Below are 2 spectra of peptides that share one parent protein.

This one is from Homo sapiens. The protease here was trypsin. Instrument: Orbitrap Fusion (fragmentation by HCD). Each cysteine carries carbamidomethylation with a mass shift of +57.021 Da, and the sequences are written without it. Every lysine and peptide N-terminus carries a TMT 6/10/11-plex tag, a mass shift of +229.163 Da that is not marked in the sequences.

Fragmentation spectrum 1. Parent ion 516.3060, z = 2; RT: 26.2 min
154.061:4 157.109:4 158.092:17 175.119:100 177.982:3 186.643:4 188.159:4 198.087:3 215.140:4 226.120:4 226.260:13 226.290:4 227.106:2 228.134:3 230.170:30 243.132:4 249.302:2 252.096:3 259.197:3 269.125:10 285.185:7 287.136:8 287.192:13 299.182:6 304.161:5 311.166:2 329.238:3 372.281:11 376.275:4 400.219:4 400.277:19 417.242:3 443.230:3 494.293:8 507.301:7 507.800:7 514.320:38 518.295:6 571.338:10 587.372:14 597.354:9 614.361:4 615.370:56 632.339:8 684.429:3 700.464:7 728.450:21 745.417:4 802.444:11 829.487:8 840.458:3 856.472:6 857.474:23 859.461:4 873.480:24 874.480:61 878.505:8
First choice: GINTLER
Conf.: 99%
Peaks accounted for:
157.109,y1-H2O
158.092,y1-NH3
175.119,y1
215.140,internal TL
228.134,internal IN
230.170,intact tag
243.132,internal LE
259.197,a1
287.136,y2-NH3
287.192,b1
304.161,y2
372.281,a2
400.219,y3-NH3
400.277,b2
417.242,y3
507.301,precursor-H2O++
507.800,precursor-H2O++ M+1
514.320,b3
518.295,y4
587.372,a4
597.354,b4-H2O
615.370,b4
632.339,y5
728.450,b5
745.417,y6
840.458,b6-NH3

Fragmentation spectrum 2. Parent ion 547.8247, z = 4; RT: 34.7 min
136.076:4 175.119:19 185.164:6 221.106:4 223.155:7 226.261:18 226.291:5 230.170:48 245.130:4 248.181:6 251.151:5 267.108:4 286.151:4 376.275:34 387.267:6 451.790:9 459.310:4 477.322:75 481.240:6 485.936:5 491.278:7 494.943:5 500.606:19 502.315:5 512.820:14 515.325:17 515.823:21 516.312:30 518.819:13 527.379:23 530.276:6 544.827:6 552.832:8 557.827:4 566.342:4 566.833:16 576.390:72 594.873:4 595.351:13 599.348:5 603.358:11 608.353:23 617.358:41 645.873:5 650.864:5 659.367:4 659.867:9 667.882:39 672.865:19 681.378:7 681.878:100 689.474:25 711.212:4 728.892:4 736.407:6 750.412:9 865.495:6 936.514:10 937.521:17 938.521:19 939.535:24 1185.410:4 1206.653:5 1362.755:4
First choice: SKVEETTEHLVTK
Conf.: 99%
Peaks accounted for:
223.155,internal HL-CO
230.170,intact tag
251.151,internal HL
267.108,internal EH
376.275,y1
387.267,b3++
451.790,b4++
459.310,y2-H2O
477.322,y2
481.240,internal TEHL
500.606,b9+++
516.312,b5++
557.827,b6-H2O++
566.833,b6++
576.390,y3
608.353,b7-H2O++
617.358,b7++
672.865,b8-H2O++
681.878,b8++
689.474,y4
750.412,b9++
1362.755,b8

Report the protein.
Kinesin-like protein KIF11 (KIF11, P52732).

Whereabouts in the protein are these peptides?
GINTLER (1026-1032), SKVEETTEHLVTK (1033-1045).

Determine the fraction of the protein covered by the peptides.
Coverage 2% (20/1056 residues).